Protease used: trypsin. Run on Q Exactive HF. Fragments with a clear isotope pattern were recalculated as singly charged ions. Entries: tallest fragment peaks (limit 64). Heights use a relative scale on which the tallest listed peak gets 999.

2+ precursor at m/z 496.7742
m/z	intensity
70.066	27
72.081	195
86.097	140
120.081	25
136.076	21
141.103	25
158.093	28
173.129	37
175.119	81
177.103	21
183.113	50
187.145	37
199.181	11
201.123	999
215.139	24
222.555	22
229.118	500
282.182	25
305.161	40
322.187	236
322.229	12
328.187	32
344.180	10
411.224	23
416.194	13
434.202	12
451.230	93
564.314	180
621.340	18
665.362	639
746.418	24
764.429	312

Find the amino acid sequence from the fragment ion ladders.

Converting the precursor at m/z 496.7742 (2+) to neutral mass gives 991.534 Da.

Here is the y series, read from the C-terminus and starting from water plus a proton (19.018):
y1 175.119: +156.101 = R
y2 322.187: +147.068 = F
y3 451.230: +129.043 = E
y4 564.314: +113.084 = L/I
y5 665.362: +101.048 = T
y6 764.429: +99.067 = V
Beyond the last y ion, up to the whole peptide (MH+): 228.11 = maybe D + L/I, or E + V, or M + P; order not shown

The b series is read from the N-terminus and starts from a proton (1.007):
b2 229.118: +228.111 = maybe D + L/I, or E + V, or M + P; order not shown
b3 328.187: +99.069 = V

Combined: <gap 228.111>VTLEFR. These steps give only the mass of each gap. L is written for L/I.

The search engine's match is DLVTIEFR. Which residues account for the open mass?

228.111: DL, 228.111 by calculation
Calculated mass 991.534 Da; observed 991.534 Da.

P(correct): 99%
Identified fragments: y1+ (175.119), y2+ (322.187), y3+ (451.230), y4+ (564.314), y5+ (665.362), y6+ (764.429), b2+ (229.118), b3+ (328.187), y1-NH3+ (158.093), y2-NH3+ (305.161), y3-NH3+ (434.202), y6-H2O+ (746.418), b4-H2O+ (411.224), a2+ (201.123), int TI-CO (187.145), int TI (215.139), int TIE (344.180), Imm-V (72.081), Imm-L/I (86.097), Imm-F (120.081)